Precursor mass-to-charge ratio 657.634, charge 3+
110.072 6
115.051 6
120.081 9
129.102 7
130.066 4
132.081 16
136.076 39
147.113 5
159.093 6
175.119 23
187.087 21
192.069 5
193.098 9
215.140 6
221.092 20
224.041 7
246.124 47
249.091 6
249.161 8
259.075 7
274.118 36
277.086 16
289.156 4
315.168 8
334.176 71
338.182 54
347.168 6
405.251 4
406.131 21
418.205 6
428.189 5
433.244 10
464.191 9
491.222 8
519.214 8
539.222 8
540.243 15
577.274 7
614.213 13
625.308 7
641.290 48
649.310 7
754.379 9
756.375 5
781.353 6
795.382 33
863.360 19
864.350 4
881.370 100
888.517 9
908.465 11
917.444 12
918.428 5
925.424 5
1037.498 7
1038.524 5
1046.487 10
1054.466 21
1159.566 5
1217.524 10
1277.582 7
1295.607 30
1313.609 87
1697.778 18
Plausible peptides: {"SWADSHQIEYITSDYR": "firm"}
Modifications: none | Theoretical neutral mass: 1969.8806 Da | Explained intensity: 36% | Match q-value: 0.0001 | Neutral mass: 1969.880 Da | Order not shown by the fragments: S1-W2, A3-Q7, S13-D14
Labelled peaks: 338.18: y2 | 641.29: y5 | 246.12: a2 | 136.08: immonium Y | 274.12: b2 | 175.12: y1 | 1054.47: b9 | 1697.78: y14 | 540.24: y4 | 917.44: y7 | 1217.52: b10 | 1046.49: y8 | 754.38: y6 | 519.21: b9-NH3++ | 159.09: immonium W | 110.07: immonium H | 925.42: b8 | 1159.57: y9

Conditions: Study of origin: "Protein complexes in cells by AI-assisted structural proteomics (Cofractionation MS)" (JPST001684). Biological source: Bacillus subtilis subsp. subtilis str. 168. Sample details: strain: 168. Peptides were generated by digestion with trypsin. The instrument in this experiment was Q Exactive.